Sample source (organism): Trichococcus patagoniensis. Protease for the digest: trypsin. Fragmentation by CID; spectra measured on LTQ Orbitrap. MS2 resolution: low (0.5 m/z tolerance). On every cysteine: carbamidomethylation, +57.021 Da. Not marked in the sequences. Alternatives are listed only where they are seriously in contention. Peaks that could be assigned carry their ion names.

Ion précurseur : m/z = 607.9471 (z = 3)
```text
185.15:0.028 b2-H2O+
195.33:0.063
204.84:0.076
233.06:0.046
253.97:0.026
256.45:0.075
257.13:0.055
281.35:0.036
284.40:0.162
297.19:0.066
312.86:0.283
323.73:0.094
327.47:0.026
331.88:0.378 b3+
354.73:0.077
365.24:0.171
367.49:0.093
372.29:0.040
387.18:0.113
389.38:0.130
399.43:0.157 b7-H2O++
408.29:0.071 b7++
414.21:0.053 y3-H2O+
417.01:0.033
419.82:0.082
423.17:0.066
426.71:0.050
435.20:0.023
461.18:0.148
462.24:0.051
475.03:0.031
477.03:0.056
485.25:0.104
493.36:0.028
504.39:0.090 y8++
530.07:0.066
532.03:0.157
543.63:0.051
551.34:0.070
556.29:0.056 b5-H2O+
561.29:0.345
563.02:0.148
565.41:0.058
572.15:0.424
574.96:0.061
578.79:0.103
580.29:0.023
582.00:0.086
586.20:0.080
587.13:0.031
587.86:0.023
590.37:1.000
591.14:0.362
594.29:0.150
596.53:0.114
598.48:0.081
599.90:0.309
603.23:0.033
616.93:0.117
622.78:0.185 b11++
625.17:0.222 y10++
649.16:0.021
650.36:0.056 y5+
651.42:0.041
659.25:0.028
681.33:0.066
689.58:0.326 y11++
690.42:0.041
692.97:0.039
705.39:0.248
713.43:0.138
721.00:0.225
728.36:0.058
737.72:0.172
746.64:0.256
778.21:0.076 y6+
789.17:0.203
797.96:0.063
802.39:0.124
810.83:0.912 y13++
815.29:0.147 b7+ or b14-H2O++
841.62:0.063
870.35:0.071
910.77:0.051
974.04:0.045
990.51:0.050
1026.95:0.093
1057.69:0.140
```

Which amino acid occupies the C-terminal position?
R, that is, arginine.

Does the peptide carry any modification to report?
Yes, list oxidation on M12.

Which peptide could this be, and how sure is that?
1. SDEIEKINDQAM[Oxidation]EQR [0.90]

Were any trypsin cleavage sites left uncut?
1 altogether: after K6.

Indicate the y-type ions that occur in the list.
y5, y6, y8, y10, y11 and y13.

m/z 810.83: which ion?
Peak at m/z 810.83, assigned y13++: the last 13 residues (EIEKINDQAMEQR), charge 2+.